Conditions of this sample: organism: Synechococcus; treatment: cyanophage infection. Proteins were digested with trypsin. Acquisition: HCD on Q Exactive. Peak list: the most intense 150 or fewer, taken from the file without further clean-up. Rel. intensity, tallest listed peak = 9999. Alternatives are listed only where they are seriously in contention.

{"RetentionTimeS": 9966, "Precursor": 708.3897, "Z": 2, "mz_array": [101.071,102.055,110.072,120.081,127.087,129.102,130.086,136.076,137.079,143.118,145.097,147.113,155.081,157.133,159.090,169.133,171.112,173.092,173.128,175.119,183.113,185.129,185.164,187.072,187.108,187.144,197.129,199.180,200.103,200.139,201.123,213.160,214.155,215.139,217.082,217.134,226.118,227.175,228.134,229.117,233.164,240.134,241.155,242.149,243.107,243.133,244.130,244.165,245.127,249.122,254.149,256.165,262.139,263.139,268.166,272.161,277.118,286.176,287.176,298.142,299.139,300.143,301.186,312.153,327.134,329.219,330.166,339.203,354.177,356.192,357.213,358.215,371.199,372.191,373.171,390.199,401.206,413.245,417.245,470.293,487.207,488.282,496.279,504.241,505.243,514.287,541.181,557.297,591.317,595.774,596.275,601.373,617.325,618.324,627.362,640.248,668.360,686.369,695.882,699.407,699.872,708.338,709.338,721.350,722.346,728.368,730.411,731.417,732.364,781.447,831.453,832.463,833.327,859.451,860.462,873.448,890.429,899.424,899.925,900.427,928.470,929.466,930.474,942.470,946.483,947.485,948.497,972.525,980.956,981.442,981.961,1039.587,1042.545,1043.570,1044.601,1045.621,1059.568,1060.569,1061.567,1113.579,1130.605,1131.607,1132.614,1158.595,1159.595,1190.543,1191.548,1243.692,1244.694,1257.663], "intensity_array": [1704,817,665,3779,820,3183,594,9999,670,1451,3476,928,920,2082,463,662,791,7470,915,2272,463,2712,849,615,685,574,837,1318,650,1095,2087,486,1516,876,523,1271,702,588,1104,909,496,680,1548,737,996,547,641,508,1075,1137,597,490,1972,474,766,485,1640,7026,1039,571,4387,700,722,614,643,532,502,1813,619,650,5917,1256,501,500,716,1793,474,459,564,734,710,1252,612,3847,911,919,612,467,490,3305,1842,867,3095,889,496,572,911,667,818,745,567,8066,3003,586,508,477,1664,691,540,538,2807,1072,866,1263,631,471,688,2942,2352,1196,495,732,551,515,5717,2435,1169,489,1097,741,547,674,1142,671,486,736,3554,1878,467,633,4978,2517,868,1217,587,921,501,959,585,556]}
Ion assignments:
imm(Q): 101.07
a2: 145.10
b2-H2O: 155.08
int AI-CO: 157.13
b2: 173.09
int AI: 185.13
int TI-CO: 187.14
int TI-H2O: 197.13
int IL-CO: 199.18
int LN-CO: 200.14
int ID-CO: 201.12
int TI: 215.14
int DT: 217.08
int IL: 227.18
int LN: 228.13
int ID: 229.12
int NQ: 243.11
y2-H2O: 244.13
int AIA: 256.17
y2: 262.14
b3-H2O: 268.17
b3: 286.18
b3 isotope: 287.18
int IDT-H2O: 312.15
a4: 329.22
int IDT: 330.17
b4-H2O: 339.20
int LNQ: 356.19
b4: 357.21
b4 isotope: 358.22
y3-H2O: 372.19
y3-NH3: 373.17
y3: 390.20
int AIDT: 401.21
b5: 470.29
y4: 504.24
y4 isotope: 505.24
y10-NH3^2: 557.30
y5: 617.33
y5 isotope: 618.32
b7-H2O: 668.36
b7: 686.37
precursor-NH3^2: 699.87
y6: 730.41
y6 isotope: 731.42
b8-H2O: 781.45
y7: 831.45
y7 isotope: 832.46
y8-H2O: 928.47
y8: 946.48
y8 isotope: 947.49
y9-NH3: 1042.55
y9: 1059.57
y9 isotope: 1060.57
y9 2nd isotope: 1061.57
y10-NH3: 1113.58
y10: 1130.61
y10 isotope: 1131.61
y10 2nd isotope: 1132.61
y11: 1243.69
y11 isotope: 1244.69
Proposed sequence: TAIAIDTILNQKD
Conf.: 99%
Modifications: none
Calculated monoisotopic mass: 1414.7668 Da
Precursor mass error: -1.3 ppm
Bond coverage: 10 of 12
Measured neutral mass: 1414.765 Da